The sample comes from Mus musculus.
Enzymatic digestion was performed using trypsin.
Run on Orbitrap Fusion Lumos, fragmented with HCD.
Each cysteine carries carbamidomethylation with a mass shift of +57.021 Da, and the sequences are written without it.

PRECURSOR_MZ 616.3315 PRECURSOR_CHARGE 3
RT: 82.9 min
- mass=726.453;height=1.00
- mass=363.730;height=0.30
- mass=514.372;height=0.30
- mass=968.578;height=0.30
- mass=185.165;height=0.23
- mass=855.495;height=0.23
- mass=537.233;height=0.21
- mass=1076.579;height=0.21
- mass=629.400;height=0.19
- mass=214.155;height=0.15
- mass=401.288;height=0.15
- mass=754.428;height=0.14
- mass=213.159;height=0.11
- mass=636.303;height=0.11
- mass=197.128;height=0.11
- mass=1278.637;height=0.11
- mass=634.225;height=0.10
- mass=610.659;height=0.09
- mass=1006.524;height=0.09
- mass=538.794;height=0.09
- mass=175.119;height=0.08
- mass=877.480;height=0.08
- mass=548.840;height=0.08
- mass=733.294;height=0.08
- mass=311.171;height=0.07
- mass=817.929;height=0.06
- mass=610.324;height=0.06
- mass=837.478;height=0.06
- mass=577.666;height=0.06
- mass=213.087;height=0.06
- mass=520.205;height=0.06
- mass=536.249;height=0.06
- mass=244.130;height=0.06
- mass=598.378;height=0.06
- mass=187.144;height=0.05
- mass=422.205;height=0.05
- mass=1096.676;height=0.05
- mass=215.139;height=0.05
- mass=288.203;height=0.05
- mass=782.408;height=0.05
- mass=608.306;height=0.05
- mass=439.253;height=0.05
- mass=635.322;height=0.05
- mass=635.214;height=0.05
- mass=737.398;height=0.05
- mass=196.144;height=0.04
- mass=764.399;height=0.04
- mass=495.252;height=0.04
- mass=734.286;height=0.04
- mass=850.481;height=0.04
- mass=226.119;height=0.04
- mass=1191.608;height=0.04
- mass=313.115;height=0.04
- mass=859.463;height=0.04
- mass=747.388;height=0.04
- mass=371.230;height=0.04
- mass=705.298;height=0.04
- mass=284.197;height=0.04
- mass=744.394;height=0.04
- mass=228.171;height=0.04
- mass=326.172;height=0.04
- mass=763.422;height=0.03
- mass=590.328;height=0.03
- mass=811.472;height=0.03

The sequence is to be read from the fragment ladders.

The uncharged mass of the precursor at m/z 616.3315 (3+) is 1845.973 Da.

y ladder (C-terminus first), start = water + proton (19.018):
y1 175.119: +156.101 = R
y2 288.203: +113.084 = L/I
y3 401.288: +113.085 = L/I
y4 514.372: +113.084 = L/I
y5 629.400: +115.028 = D
y6 726.453: +97.053 = P
y7 855.495: +129.042 = E
y8 968.578: +113.083 = L/I
y9 1096.676: +128.098 = K
Interval from the last y ion to the full peptide (MH+): 750.30 = an unassigned stretch

What the steps support is [750.30]KLEPDLLLR; they leave the rest open. L stands for leucine or isoleucine, which have the same mass.

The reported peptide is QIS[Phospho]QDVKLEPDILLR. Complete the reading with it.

The gap of 750.30 is QIS[Phospho]QDV, calculated 750.295.
Total: 1845.960 Da calculated, 1845.973 Da from the precursor.

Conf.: near certain
Peak annotations: 175.119 [y1] | 213.087 [int PD] | 214.155 [a2] | 228.171 [int VK] | 288.203 [y2] | 311.171 [b3-H3PO4] | 326.172 [int PDI] | 363.730 [y6²⁺] | 371.230 [int KLE] | 401.288 [y3] | 439.253 [int PDIL] | 514.372 [y4] | 548.840 [y9²⁺] | 598.378 [y10²⁺] | 610.324 [prec-H2O³⁺] | 610.659 [prec-NH3³⁺] | 629.400 [y5] | 634.225 [b5-H2O] | 635.214 [b5-NH3] | 726.453 [y6] | 733.294 [b6-H2O] | 754.428 [y13-H3PO4²⁺] | 837.478 [y7-H2O] | 855.495 [y7] | 968.578 [y8] | 1096.676 [y9]
Likely co-fragmented peptide: IVAATLSDPELFKEWK, 3+, precursor 616.34. Ions: 213.159 [b2] | 284.197 [b3] | 590.328 [y4] | 737.398 [y5] | 850.481 [y6] | 1076.579 [y8] | 1191.608 [y9] | 1278.637 [y10]